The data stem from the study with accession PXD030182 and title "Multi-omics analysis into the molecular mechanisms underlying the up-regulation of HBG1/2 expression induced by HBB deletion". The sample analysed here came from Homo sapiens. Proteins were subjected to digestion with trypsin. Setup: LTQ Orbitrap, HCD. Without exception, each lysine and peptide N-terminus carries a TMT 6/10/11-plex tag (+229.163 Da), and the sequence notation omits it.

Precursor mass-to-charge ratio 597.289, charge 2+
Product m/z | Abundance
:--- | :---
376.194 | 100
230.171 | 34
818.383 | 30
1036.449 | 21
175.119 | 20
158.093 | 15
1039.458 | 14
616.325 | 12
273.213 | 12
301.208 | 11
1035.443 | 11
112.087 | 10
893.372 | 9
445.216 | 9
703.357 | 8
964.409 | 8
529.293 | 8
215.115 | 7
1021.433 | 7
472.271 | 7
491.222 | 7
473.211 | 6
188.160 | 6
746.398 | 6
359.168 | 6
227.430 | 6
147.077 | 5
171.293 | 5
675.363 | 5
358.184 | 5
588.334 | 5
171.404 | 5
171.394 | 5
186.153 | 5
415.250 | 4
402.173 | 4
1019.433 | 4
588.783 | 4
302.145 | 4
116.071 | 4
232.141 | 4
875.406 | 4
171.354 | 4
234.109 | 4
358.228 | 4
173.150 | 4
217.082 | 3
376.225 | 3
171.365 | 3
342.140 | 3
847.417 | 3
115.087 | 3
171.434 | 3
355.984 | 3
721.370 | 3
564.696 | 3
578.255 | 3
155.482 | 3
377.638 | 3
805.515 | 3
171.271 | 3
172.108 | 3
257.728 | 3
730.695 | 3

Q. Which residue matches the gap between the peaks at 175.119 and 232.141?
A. The gap is 57.022, which matches glycine (G), residue mass 57.021.

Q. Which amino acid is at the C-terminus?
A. Arginine (R)

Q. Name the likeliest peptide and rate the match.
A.
- AGGGGSSDGSGR: very high

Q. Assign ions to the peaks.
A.
112.087 → imm R-NH3
158.093 → y1-NH3
175.119 → y1
215.115 → y2-NH3
230.171 → whole tag
232.141 → y2
273.213 → a1
301.208 → b1
302.145 → y3-NH3
358.184 → y4-H2O
358.228 → b2
359.168 → y4-NH3
376.194 → y4
415.250 → b3
472.271 → b4
473.211 → y5-H2O
491.222 → y5
529.293 → b5
578.255 → y6
588.334 → a6
616.325 → b6
675.363 → a7
703.357 → b7
818.383 → b8
847.417 → a9
875.406 → b9
893.372 → y11

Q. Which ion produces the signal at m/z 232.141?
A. mz=232.141; ion=y2; description=the last 2 residues (GR), charge 1+